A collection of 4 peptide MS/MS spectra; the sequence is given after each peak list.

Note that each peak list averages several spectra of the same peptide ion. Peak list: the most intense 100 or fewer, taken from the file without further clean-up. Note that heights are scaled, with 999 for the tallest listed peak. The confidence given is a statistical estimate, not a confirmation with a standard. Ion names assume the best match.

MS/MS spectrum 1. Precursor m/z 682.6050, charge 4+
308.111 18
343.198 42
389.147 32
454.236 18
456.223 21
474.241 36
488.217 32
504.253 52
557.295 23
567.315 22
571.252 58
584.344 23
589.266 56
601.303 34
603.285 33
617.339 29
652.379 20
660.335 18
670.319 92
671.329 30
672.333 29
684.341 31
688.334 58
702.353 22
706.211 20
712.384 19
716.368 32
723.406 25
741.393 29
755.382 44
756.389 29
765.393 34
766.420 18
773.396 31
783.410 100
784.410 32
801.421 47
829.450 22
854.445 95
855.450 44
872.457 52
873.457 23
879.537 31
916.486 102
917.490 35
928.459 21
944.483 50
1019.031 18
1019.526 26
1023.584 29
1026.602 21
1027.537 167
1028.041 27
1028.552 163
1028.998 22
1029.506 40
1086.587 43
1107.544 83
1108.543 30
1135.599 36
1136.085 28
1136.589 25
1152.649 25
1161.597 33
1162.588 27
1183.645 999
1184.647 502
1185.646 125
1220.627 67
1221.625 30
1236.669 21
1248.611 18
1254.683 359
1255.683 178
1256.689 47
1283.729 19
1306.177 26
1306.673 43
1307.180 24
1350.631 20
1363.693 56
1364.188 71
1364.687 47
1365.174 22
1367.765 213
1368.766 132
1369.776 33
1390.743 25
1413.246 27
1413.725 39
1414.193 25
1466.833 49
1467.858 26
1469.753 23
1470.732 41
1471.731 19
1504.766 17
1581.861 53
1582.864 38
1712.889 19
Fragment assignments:
y5 504.253
y6 +I 617.339
y9 +GEI 916.486
y11 +GI 1086.587
y12 +P 1183.645
y13 +A 1254.683
y14 +L 1367.765
y15 +V 1466.833
y16 +D 1581.861
y13-H2O 1236.669
y21-NH3²⁺ 1027.537
b9-NH3²⁺ 456.223
precursor²⁺ 1364.188
internal TVAA 343.198
internal PGIGE 454.236
internal PGIGEI 567.315
y9 iso1 917.490
y21-NH3²⁺ iso1 1028.041
y12 iso1 1184.647
y12 iso2 1185.646
y13 iso1 1255.683
y13 iso2 1256.689
precursor²⁺ iso1 1364.687
precursor²⁺ iso2 1365.174
y14 iso1 1368.766
y14 iso2 1369.776
y15 iso1 1467.858
y16 iso1 1582.864
Proposed sequence: LNEDGKTVAAM(ox)DVLAPGIGEIIGGSQR
Chance of being right: 99%

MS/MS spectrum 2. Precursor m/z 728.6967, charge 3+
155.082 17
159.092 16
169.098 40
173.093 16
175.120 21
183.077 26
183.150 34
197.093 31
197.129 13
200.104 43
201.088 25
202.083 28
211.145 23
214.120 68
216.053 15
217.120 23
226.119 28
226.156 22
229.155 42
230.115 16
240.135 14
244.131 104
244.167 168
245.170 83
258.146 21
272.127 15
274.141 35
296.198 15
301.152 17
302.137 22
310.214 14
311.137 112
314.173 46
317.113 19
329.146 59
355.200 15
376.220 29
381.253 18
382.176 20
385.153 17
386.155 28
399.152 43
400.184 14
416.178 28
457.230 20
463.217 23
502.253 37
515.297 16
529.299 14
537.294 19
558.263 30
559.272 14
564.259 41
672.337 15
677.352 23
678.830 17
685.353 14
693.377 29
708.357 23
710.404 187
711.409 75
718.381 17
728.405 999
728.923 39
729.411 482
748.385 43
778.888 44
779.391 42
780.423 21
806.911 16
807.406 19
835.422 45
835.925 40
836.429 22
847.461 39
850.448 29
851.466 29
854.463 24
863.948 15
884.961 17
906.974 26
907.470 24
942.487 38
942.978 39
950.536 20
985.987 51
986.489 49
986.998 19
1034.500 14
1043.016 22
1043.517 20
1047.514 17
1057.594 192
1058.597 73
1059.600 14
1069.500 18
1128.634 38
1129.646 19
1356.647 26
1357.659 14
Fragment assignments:
y1 +K-(na) 169.098
y9 1069.500
y12 +STV 1356.647
y12²⁺ 678.830
y14²⁺ +TV 778.888
y15²⁺ +L 835.422
y16²⁺ +V 884.961
y17²⁺ +D 942.487
y18²⁺ +S 985.987
y19²⁺ +N 1043.016
b2 +VN 214.120
b3 +S 301.152
b4 +D 416.178
y4-H2O²⁺ 240.135
y19-NH3²⁺ 1034.500
b2-NH3 197.093
b4-NH3 399.152
y14²⁺ iso1 779.391
y15²⁺ iso1 835.925
y15²⁺ iso2 836.429
y17²⁺ iso1 942.978
y18²⁺ iso1 986.489
y18²⁺ iso2 986.998
y19²⁺ iso1 1043.517
y12 iso1 1357.659
Proposed sequence: VNSDVLTVSTVNSQDQVTQK, carrying a sodium ion in place of a proton (+21.982 Da) at an undetermined site
Chance of being right: 90%

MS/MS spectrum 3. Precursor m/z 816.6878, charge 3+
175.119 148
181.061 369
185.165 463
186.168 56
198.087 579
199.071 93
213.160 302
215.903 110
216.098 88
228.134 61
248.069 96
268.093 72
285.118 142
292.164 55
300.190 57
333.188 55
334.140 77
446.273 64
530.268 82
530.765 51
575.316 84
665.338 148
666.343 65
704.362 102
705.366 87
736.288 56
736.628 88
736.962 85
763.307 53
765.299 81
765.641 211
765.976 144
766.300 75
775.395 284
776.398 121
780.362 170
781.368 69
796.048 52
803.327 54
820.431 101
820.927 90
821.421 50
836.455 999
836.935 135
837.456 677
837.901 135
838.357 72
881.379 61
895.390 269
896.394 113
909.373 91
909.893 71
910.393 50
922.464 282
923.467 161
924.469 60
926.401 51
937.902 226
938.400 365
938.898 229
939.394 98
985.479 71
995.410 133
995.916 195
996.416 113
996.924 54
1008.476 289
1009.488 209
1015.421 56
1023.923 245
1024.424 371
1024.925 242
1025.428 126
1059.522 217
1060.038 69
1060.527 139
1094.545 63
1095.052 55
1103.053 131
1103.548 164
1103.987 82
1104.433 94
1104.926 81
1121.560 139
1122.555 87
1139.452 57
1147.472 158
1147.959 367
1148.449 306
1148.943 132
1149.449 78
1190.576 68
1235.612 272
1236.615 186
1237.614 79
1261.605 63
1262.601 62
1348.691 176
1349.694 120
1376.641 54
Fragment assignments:
y1 +R 175.119
y3 +TG 333.188
y4 +L 446.273
y5 +E 575.316
y6 +E 704.362
y7 +A 775.395
y8 +F 922.464
y9 +H 1059.522
y9²⁺ 530.268
y10 +M 1190.576
y11 +A 1261.605
y12 +D 1376.641
y17²⁺ 937.902
b2 +VL 213.160
b3 +S 300.190
b10-NH3 895.390
a2 185.165
internal SCG 248.069
a2 iso1 186.168
y9²⁺ iso1 530.765
y6 iso1 705.366
y7 iso1 776.398
b10-NH3 iso1 896.394
y8 iso1 923.467
y8 iso2 924.469
y17²⁺ iso1 938.400
y17²⁺ iso2 938.898
y17²⁺ iso3 939.394
y9 iso1 1060.527
y11 iso1 1262.601
Proposed sequence: VLSCGNGGSHC(cam)DAMHFAEELTGR
Chance of being right: 99%

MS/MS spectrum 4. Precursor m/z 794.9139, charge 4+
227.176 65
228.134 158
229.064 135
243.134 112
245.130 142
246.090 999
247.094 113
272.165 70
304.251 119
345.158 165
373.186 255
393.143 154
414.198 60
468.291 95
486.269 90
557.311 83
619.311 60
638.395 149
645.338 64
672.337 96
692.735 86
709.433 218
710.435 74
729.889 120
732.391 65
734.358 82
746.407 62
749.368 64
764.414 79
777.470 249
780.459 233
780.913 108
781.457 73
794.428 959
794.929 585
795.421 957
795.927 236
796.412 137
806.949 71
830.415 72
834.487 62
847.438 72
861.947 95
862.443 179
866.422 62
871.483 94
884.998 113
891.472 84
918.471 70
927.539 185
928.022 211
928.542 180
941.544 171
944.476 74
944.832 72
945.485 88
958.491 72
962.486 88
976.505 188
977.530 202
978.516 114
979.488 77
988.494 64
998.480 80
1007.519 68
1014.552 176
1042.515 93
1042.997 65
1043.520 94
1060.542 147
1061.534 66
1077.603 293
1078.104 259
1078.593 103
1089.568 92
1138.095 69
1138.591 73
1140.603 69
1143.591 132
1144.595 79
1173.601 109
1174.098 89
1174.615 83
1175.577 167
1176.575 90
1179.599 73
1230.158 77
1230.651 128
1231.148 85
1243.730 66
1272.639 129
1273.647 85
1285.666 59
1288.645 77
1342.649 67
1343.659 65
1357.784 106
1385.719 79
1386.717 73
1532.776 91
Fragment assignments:
y4 468.291
y6 +GL 638.395
y7 +A 709.433
y8 +A 780.459
y17²⁺ 945.485
y23²⁺ 1230.651
y26³⁺ +PFQ 944.832
b2 +MN 246.090
b3 +V 345.158
b7 830.415
y24-H2O²⁺ 1285.666
b2-NH3 229.064
b9-H2O 998.480
internal PFQ 373.186
internal PFQL 486.269
internal PFQLA 557.311
internal PFQLAD 672.337
b2 iso1 247.094
y7 iso1 710.435
y8 iso1 781.457
y23²⁺ iso1 1231.148
Proposed sequence: MNVPFQLADSALDKLFLEESF(deam)AAGLHALK
Chance of being right: 90%

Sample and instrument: Species sampled: Escherichia coli. These are HCD spectra.